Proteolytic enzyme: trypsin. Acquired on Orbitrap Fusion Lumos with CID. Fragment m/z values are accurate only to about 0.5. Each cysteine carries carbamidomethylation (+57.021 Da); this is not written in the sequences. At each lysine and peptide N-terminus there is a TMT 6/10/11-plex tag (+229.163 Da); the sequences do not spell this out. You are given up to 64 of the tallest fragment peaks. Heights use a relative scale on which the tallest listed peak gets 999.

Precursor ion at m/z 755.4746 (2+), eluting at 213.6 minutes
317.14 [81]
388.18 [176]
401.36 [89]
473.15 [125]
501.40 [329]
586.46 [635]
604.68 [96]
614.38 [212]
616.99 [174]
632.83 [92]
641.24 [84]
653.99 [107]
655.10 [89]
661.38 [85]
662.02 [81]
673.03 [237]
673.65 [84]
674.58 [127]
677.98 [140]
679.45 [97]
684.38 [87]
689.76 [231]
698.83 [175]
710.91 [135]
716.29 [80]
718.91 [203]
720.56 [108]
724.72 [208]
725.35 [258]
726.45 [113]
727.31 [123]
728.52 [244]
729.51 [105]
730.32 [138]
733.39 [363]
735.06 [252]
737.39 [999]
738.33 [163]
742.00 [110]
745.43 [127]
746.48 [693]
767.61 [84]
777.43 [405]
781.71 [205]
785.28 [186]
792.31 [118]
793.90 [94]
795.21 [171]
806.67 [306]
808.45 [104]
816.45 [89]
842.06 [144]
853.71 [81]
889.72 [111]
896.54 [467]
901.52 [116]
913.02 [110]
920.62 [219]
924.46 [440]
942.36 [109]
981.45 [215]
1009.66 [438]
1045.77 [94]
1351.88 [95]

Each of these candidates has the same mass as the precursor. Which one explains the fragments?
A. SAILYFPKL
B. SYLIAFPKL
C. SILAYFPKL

A, sequence SAILYFPKL. Matched b and y fragment ions: 11 for A, 6 for B and 8 for C.

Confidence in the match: 99%
Fragment matches: 746.48 [precursor-H2O++] | 586.46 [y3] | 896.54 [y5] | 924.46 [b6] | 1009.66 [y6] | 777.43 [b5] | 733.39 [y4] | 501.40 [b3] | 614.38 [b4] | 388.18 [b2] | 317.14 [b1]